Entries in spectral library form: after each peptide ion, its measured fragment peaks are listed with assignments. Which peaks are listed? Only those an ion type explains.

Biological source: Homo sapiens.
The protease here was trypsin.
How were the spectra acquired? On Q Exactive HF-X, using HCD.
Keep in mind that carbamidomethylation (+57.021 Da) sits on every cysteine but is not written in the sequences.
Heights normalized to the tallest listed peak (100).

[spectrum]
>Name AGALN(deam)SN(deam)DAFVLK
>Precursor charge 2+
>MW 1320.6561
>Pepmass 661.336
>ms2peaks
120.081 10.2 (Imm-F),
129.066 21.5 (b2),
129.102 7.8 (y1-H2O),
130.086 5.5 (y1-NH3),
147.113 9.8 (y1),
157.134 16.5 (AL-CO internal),
185.129 5.1 (AL internal),
200.103 82.0 (b3),
229.118 4.4 (LN(deam) internal),
242.149 3.6 (GAL internal),
260.197 14.4 (y2),
285.192 25.5 (a4),
313.185 6.9 (b4),
316.150 4.5 (LN(deam)S internal),
359.264 16.0 (y3),
449.165 5.7 (N(deam)DAF internal),
506.334 8.8 (y4),
561.788 15.7 (y10++),
577.370 20.6 (y5),
692.398 15.4 (y6),
807.426 24.5 (y7),
894.457 27.5 (y8),
991.471 6.5 (y9-H2O),
1009.485 100.0 (y9),
1122.557 8.3 (y10)
Confidence: 0.99

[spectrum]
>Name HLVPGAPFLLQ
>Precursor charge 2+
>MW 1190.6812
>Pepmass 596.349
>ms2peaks
110.072 4.9 (Imm-H),
130.050 50.4 (y1-NH3),
147.076 100.0 (y1),
217.134 9.2 (PF-CO internal),
223.156 4.5 (a2),
226.119 3.5 (PGA internal),
243.134 6.7 (y2-NH3),
245.129 11.2 (PF internal),
251.150 22.3 (b2),
260.160 42.7 (y2),
288.170 3.7 (b6++),
332.208 25.8 (b3-H2O),
336.695 36.1 (b7++),
350.218 30.1 (b3),
358.212 17.9 (PFL internal),
373.245 3.9 (y3),
410.230 5.4 (b8++),
470.240 11.8 (PGAPF internal),
471.298 6.0 (PFLL internal),
547.335 4.8 (a6),
575.330 60.2 (b6),
583.326 17.9 (PGAPFL internal),
617.367 6.0 (y5),
819.452 59.9 (b8),
842.482 4.2 (y8),
904.537 8.6 (a9),
932.537 39.7 (b9),
1017.621 4.4 (a10),
1045.622 11.5 (b10)
Confidence: 0.99

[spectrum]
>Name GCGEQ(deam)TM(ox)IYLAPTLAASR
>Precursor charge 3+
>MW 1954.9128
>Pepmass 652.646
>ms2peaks
136.076 62.3 (Imm-Y),
171.113 7.4 (PT-CO internal),
175.119 6.3 (y1),
181.097 6.3 (PT-H2O internal),
199.107 5.8 (PT internal),
231.096 12.8 (Q(deam)T internal),
249.159 6.9 (IY-CO internal),
277.154 6.4 (IY internal),
333.185 6.3 (y3),
358.210 26.1 (y7++),
404.224 15.7 (y4),
517.308 25.1 (y5),
618.354 18.2 (y6),
715.408 100.0 (y7),
781.249 9.6 (b7),
786.444 30.1 (y8),
894.336 26.4 (b8),
899.518 19.0 (y9),
1057.388 17.9 (b9),
1062.584 13.3 (y10)
Confidence: 0.90